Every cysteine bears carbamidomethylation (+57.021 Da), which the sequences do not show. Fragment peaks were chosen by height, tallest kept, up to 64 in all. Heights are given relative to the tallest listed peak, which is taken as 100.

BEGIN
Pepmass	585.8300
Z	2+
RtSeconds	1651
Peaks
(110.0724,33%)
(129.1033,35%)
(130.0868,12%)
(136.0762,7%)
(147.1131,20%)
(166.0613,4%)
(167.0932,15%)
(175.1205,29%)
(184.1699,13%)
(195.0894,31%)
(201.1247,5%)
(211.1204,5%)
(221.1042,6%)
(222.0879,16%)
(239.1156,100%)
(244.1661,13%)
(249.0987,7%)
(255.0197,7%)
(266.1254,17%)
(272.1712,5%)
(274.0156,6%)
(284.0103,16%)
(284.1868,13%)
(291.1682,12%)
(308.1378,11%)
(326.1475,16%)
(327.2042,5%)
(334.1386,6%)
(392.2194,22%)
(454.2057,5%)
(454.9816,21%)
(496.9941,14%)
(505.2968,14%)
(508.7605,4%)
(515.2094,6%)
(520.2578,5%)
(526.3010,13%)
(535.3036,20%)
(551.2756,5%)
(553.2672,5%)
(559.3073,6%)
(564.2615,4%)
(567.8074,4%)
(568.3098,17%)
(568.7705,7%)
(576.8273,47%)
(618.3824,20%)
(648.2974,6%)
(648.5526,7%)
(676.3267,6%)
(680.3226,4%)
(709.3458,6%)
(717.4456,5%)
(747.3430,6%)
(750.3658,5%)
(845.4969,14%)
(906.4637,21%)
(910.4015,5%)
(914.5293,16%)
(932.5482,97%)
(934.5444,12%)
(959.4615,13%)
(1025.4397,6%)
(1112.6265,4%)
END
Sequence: THSQVLLTGSK [99%]
PTMs: none
Precursor error: +4.3 ppm
Backbone bonds with an ion: 9 of 10
Protein match: IQ domain-containing protein N (IQCN, Q9H0B3)
Residues: 769-779
Observed mass: 1169.645 Da
Fragment annotation:
y1	147.1131
y3	291.1682
y4	392.2194
y5	505.2968
y6	618.3824
y7	717.4456
y8	845.4969
y9	932.5482
y10^2	535.3036
b2	239.1156
b3	326.1475
b4	454.2057
b5	553.2672
y1-H2O	129.1033
y1-NH3	130.0868
y9-H2O	914.5293
y10-H2O^2	526.3010
b2-H2O	221.1042
b3-H2O	308.1378
a2	211.1204
p-H2O^2	576.8273
H immonium	110.0724

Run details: In terms of species, the sample is from Homo sapiens. Ions fragmented via HCD.